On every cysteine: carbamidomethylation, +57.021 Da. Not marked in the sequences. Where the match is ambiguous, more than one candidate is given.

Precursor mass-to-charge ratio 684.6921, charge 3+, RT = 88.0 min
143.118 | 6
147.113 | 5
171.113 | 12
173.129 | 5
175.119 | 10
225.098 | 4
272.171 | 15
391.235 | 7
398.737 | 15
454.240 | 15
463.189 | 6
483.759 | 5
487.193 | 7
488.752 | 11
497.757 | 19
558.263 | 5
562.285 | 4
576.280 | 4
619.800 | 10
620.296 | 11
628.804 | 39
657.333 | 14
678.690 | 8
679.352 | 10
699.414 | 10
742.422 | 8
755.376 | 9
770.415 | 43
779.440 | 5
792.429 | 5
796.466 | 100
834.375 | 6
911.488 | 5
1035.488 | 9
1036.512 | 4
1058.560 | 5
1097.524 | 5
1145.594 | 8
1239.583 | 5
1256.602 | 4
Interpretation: (+43.01)-DRGSVVLHSFDPPITNVR
P(correct): 0.50
Lower-ranked matches: none close
Peak assignments: y1 175.119; y6 699.414; y7 796.466; y7++ 398.737; y8 911.488; y9 1058.560; y10 1145.594; b5 558.263; b6 657.333; b7 770.415; b8++ 454.240; b9++ 497.757; b11 1256.602; b11++ 628.804; y7-NH3 779.440; b9-H2O++ 488.752; b10-H2O++ 562.285; b11-NH3 1239.583; b11-H2O++ 619.800; b11-NH3++ 620.296; a7 742.422; parent-H2O+++ 678.690; internal HS 225.098; internal HSFD 487.193

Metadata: This one is from Nematostella vectensis. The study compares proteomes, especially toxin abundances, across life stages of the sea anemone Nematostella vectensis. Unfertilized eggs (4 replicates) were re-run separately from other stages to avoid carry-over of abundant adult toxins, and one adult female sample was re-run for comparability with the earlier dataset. The digesting enzyme was trypsin. Note that the data were acquired on Q Exactive with HCD fragmentation.